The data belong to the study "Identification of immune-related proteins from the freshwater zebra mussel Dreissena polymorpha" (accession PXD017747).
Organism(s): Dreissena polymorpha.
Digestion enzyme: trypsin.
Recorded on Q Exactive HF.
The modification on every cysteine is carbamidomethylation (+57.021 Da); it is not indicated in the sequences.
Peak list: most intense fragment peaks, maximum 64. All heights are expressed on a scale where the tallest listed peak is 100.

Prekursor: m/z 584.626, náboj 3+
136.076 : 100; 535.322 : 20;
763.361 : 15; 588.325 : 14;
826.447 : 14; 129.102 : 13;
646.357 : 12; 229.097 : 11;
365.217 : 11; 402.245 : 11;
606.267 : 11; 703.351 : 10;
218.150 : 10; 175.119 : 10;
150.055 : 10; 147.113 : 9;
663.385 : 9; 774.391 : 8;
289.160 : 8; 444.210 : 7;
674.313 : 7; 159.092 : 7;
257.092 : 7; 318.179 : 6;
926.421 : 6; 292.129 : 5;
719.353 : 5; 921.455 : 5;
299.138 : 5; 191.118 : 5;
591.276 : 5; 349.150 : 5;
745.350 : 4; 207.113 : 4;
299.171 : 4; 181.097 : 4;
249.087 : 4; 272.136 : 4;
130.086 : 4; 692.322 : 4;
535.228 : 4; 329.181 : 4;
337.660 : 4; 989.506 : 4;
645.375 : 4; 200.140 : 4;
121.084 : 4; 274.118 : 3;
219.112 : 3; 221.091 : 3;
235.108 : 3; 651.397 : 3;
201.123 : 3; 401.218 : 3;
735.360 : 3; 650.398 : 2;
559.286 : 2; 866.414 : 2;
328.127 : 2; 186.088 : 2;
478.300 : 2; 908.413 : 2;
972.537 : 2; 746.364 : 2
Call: KAEDFTAYYQGLFAK, high
PTMs: none
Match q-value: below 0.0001
Organism: Dreissena polymorpha
Interpreted peaks:
136.076 : 100 (imm Y); 535.322 : 20 (y5);
763.361 : 15 (b7); 588.325 : 14 (?);
826.447 : 14 (y7); 129.102 : 13 (y1-H2O);
646.357 : 12 (y6-NH3); 229.097 : 11 (?);
365.217 : 11 (y3); 402.245 : 11 (?);
606.267 : 11 (?); 703.351 : 10 (?);
218.150 : 10 (y2); 175.119 : 10 (?);
150.055 : 10 (?); 147.113 : 9 (y1);
663.385 : 9 (y6); 774.391 : 8 (?);
289.160 : 8 (?); 444.210 : 7 (b4);
674.313 : 7 (b6-H2O); 159.092 : 7 (?);
257.092 : 7 (?); 318.179 : 6 (int(GLF));
926.421 : 6 (b8); 292.129 : 5 (int(YQ));
719.353 : 5 (?); 921.455 : 5 (?);
299.138 : 5 (?); 191.118 : 5 (int(FA-CO));
591.276 : 5 (b5); 349.150 : 5 (int(YQG));
745.350 : 4 (b7-H2O); 207.113 : 4 (int(AY-CO));
299.171 : 4 (int(QGL)); 181.097 : 4 (?);
249.087 : 4 (?); 272.136 : 4 (?);
130.086 : 4 (y1-NH3); 692.322 : 4 (b6);
535.228 : 4 (?); 329.181 : 4 (b3);
337.660 : 4 (b6-H2O++); 989.506 : 4 (y8);
645.375 : 4 (?); 200.140 : 4 (b2);
121.084 : 4 (?); 274.118 : 3 (?);
219.112 : 3 (int(FA)); 221.091 : 3 (?);
235.108 : 3 (int(AY)); 651.397 : 3 (?);
201.123 : 3 (y2-NH3); 401.218 : 3 (?);
735.360 : 3 (a7); 650.398 : 2 (?);
559.286 : 2 (?); 866.414 : 2 (?);
328.127 : 2 (?); 186.088 : 2 (int(QG));
478.300 : 2 (y4); 908.413 : 2 (b8-H2O);
972.537 : 2 (?); 746.364 : 2 (?)